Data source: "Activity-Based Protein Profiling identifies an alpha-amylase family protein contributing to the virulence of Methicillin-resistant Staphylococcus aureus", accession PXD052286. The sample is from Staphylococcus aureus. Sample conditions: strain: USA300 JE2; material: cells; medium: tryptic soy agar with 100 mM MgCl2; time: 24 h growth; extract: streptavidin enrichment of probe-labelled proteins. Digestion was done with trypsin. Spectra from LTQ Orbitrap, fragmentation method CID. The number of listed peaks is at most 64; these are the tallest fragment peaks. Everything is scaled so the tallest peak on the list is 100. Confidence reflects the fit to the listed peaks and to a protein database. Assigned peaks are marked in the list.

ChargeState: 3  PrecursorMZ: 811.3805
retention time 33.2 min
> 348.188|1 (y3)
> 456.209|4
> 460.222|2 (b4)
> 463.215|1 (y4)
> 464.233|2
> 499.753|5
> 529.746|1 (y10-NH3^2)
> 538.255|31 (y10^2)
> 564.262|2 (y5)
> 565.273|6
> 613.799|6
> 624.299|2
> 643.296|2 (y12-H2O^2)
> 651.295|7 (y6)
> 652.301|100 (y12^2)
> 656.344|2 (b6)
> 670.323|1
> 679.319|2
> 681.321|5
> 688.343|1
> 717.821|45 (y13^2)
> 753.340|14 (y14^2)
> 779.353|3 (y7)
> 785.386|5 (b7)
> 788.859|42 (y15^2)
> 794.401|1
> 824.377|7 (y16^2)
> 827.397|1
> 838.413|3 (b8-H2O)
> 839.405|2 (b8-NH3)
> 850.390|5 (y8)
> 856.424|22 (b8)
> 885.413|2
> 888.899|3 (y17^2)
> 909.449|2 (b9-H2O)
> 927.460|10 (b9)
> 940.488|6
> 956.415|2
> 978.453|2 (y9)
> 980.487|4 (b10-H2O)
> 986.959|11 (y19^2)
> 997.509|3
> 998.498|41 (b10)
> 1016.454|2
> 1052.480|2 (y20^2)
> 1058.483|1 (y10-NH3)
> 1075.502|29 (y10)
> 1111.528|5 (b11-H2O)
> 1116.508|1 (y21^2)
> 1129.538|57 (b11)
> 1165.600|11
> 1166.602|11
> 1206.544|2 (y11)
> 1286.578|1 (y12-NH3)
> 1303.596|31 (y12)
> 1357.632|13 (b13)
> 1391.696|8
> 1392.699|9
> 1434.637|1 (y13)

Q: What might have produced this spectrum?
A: ISQMPVEAAAMPMPQAQSTDSNK
Confidence in the match: 0.99

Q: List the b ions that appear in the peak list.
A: b4, b6, b7, b8, b9, b10, b11 and b13.